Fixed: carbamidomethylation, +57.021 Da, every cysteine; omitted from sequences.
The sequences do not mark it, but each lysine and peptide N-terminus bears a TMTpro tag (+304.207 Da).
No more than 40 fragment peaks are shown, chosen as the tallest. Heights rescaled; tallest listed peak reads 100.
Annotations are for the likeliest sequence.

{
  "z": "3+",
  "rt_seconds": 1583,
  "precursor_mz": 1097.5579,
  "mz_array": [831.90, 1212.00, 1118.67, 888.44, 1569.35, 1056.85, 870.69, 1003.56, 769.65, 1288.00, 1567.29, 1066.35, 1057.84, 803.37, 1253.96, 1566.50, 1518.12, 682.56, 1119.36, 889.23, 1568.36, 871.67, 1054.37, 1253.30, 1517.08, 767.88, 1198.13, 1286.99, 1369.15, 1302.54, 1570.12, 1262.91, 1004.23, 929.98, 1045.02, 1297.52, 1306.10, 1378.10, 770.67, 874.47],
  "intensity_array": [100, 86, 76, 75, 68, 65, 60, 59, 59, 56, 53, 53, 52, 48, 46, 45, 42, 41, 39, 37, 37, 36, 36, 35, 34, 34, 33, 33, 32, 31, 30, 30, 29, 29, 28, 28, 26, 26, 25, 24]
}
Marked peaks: 682.56 -> y4+, 769.65 -> y5+, 870.69 -> y6+, 1056.85 -> y7+, 1286.99 -> y9+, 1517.08 -> y11+, 803.37 -> b11++, 831.90 -> b12++, 888.44 -> b13++, 1045.02 -> b16-H2O++ or b16-NH3++, 770.67 -> y5+ 13C, 871.67 -> y6+ 13C, 1057.84 -> y7+ 13C
Plausible peptides:
1) RVEHNQSYSQAGITETEWTSGSSK: 0.90
PTMs: only the fixed ones | Precursor mass error: +1.8 ppm | Backbone bonds with an ion: 8 of 23 | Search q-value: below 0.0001 | Protein: Lamina-associated polypeptide 2, isoforms beta/gamma (TMPO, P42167) | Protein positions: 216-239 | Protein's organism: Homo sapiens | Order not shown by the fragments: R1-A11, T14-E15, T16-E17, G21-K24

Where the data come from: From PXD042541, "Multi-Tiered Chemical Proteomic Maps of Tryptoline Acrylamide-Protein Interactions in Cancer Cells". The biological material was derived from Homo sapiens. Experimental condition: strain: Ramos; material: cells. The proteins were cleaved with trypsin. Acquired with CID fragmentation. Expect fragment mass errors of up to 0.5 m/z.